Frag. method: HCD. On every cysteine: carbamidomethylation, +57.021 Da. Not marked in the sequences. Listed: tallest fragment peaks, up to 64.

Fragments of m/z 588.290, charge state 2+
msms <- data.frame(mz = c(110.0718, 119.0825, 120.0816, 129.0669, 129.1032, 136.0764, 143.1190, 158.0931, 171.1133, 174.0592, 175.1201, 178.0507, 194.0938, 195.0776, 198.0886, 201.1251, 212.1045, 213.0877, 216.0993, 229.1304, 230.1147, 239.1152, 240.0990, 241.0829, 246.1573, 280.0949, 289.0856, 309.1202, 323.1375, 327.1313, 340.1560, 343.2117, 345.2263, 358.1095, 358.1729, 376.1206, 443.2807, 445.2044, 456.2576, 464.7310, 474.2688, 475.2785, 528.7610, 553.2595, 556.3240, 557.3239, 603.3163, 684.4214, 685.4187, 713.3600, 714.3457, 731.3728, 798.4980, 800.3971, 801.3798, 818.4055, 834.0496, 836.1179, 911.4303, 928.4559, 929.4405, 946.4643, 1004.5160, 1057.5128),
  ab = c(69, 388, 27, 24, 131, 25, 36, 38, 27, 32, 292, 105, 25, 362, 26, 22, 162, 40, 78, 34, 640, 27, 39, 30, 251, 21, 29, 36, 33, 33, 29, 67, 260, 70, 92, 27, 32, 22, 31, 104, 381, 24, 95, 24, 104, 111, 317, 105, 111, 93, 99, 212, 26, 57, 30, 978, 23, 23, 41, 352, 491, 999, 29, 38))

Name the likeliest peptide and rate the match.
TQQSQEEVAR (0.99)

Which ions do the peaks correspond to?
143.1190 → internal VA-CO
158.0931 → y1-NH3
171.1133 → internal VA
175.1201 → y1
198.0886 → internal QS-H2O
212.1045 → b2-H2O
213.0877 → b2-NH3
216.0993 → internal QS
229.1304 → y2-NH3
230.1147 → b2
246.1573 → y2
345.2263 → y3
358.1729 → b3
445.2044 → b4
456.2576 → y4-H2O
464.7310 → y8-H2O 2+
474.2688 → y4
528.7610 → y9-H2O 2+
603.3163 → y5
713.3600 → y6-H2O
714.3457 → y6-NH3
731.3728 → y6
800.3971 → y7-H2O
801.3798 → y7-NH3
818.4055 → y7
928.4559 → y8-H2O
929.4405 → y8-NH3
946.4643 → y8

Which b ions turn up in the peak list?
b2, b3 and b4.

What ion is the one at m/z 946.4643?
m/z 946.4643 is identified as y8, representing the last 8 residues (QSQEEVAR), charge 1+.